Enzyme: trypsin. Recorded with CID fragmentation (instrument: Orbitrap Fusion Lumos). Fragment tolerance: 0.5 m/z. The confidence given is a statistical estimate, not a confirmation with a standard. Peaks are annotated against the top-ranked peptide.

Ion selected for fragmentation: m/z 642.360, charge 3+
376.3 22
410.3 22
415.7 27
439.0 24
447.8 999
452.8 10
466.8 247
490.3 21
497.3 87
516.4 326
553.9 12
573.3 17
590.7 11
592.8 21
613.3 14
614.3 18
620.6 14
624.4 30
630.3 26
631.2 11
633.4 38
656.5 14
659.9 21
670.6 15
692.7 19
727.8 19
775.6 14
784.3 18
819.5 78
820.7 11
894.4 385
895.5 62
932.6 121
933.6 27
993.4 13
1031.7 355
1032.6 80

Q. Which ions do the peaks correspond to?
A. {"376.3": "y1 +K[TMT6plex]", "490.3": "y2 +N", "894.4": "y5 +PC[Carbamidomethyl]M[Oxidation]", "447.8": "y5^2", "497.3": "y6^2 +V", "819.5": "b5", "410.3": "b5^2", "932.6": "b6 +I", "466.8": "b6^2", "1031.7": "b7 +V", "516.4": "b7^2", "820.7": "b5 M+1", "895.5": "y5 M+1", "933.6": "b6 M+1", "1032.6": "b7 M+1"}

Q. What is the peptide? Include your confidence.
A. [TMT6plex]-LALEYIVPC[Carbamidomethyl]M[Oxidation]NK[TMT6plex] [0.99]